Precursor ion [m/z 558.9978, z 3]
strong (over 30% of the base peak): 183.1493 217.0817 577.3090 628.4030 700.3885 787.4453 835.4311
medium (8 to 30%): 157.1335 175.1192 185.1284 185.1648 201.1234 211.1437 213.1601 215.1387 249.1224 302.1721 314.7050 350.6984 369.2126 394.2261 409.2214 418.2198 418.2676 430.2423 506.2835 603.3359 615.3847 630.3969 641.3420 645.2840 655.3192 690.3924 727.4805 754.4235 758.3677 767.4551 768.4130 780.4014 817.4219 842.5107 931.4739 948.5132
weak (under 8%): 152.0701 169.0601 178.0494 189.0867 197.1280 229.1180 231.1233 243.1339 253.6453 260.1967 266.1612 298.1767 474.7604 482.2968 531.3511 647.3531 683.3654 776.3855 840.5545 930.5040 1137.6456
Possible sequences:
1. KHPELTEIVPISALK (prob. 99%)
Molecular formula: C77H131N19O22; Error: -0.0 ppm; Protein: GTPase Era (era, O67800); Location: 144-158; Taxon: Aquifex aeolicus; Order not shown by the fragments: K1-H2, P3-E7, S12-A13, L14-K15
Assigned peaks:
201.1234	y_4-NH3 2+
260.1967	y_2
266.1612	b_2
298.1767	PIS internal
314.7050	y_6 2+
369.2126	PISA internal
418.2198	b_7 2+
418.2676	y_4
474.7604	b_8 2+
482.2968	PISAL internal
531.3511	y_5
628.4030	y_6
683.3654	PELTEI internal
817.4219	b_7-H2O
835.4311	b_7
840.5545	y_8
930.5040	b_8-H2O
948.5132	b_8

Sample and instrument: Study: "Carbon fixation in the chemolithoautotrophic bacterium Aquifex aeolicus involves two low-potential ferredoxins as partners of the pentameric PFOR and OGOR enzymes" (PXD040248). Sample origin: Aquifex aeolicus. Experimental condition: strain: VF5; material: cells; medium: SME mineral medium with thiosulfate under H2/CO2; time: late exponential phase; extract: total protein extract (5% SDS), S-Trap digestion. The protein sample was treated with trypsin for digestion. The spectra come from Q Exactive, and fragmentation was by HCD.